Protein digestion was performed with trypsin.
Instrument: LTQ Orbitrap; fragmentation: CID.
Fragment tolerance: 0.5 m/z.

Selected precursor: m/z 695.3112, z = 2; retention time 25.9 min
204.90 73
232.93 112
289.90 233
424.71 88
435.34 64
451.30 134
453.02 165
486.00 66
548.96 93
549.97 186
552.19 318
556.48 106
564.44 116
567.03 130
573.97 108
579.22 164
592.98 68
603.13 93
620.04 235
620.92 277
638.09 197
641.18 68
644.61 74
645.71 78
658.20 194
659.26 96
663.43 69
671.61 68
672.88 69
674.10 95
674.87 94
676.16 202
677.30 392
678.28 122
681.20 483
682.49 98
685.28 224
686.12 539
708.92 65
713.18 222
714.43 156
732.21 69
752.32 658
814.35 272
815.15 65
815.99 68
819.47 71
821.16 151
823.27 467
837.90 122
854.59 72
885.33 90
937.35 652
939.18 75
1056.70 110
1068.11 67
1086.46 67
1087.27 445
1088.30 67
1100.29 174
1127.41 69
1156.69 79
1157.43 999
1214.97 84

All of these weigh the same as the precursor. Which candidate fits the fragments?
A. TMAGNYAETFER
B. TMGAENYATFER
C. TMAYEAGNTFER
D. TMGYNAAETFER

TMGYNAAETFER, labeled D. Counting the matched b and y ions gives 13 for A, 11 for B, 9 for C and 19 for D.

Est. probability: 99%
Peak assignments: {"a2": 204.90, "b2": 232.93, "b3": 289.90, "b4": 453.02, "y4": 552.19, "b5": 567.03, "y10^2": 579.22, "b6-H2O": 620.04, "b6": 638.09, "y11^2": 644.61, "y5": 681.20, "prec-H2O^2": 686.12, "y6": 752.32, "b8-NH3": 821.16, "y7": 823.27, "y8": 937.35, "b9": 939.18, "b10": 1086.46, "y9": 1100.29, "y10": 1157.43}